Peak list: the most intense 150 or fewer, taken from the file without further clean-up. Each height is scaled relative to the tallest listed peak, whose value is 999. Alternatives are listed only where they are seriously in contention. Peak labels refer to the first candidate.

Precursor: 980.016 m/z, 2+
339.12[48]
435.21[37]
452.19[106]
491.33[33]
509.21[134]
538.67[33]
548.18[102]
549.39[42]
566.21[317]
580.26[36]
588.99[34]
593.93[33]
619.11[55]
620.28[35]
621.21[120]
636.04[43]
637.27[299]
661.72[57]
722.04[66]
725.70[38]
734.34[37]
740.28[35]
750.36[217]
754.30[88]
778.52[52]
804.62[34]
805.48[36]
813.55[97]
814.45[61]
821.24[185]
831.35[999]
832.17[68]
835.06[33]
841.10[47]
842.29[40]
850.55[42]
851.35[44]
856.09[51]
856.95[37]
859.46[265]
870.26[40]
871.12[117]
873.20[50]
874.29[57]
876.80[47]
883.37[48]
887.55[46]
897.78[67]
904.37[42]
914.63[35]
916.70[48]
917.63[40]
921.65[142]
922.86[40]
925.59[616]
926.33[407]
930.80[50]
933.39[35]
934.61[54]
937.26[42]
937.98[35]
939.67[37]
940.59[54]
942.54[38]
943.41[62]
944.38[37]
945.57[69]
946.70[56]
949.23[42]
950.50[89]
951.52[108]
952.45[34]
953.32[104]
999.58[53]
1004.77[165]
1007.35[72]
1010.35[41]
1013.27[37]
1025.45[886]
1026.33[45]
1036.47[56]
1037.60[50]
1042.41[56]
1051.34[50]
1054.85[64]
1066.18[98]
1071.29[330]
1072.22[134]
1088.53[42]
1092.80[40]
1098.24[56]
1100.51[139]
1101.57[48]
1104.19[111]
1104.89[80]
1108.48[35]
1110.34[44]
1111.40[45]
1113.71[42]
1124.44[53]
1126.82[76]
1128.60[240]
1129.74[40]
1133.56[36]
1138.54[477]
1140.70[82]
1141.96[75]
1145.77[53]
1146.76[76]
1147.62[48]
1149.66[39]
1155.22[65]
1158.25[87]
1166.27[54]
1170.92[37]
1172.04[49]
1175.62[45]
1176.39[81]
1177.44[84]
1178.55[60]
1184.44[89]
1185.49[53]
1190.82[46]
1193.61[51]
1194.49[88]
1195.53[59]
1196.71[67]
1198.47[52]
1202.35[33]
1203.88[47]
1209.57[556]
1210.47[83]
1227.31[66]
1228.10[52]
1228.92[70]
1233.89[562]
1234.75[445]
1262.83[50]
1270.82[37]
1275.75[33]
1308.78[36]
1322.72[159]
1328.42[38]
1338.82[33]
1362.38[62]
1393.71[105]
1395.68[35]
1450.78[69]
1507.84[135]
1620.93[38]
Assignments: 621.21 y6, 734.34 y7, 831.35 y8, 1025.45 y10, 1138.54 y11, 1209.57 y12, 1322.72 y13, 1393.71 y14, 1450.78 y15, 1507.84 y16, 754.30 y16^2, 859.46 y18^2, 339.12 b3, 452.19 b4, 509.21 b5, 566.21 b6, 637.27 b7, 750.36 b8, 1128.60 b12, 1395.68 b15, 950.50 y9-18, 435.21 b4-17, 548.18 b6-18, 832.17 y8 13C, 1026.33 y10 13C, 1129.74 b12 13C, 1210.47 y12 13C
Proposed peptides:
- [+27.9949]-VNPLGGAIALGHPLGC[+57.0215]TGAR 0.85
- something unlisted 0.15
Modifications: formylation on the N-terminus and carbamidomethylation on C16
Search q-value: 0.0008
Precursor neutral mass: 1958.017 Da

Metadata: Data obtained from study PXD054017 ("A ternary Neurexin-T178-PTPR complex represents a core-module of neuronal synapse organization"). The study's record names Mus musculus and Rattus norvegicus. Experimental condition: material: brain membrane fraction; treatment: affinity purification with anti-GBRG2; method: Orbitrap Elite, CID top10. For digestion, trypsin was used. Precursors were fragmented using CID. Fragment tolerance: 0.5 m/z.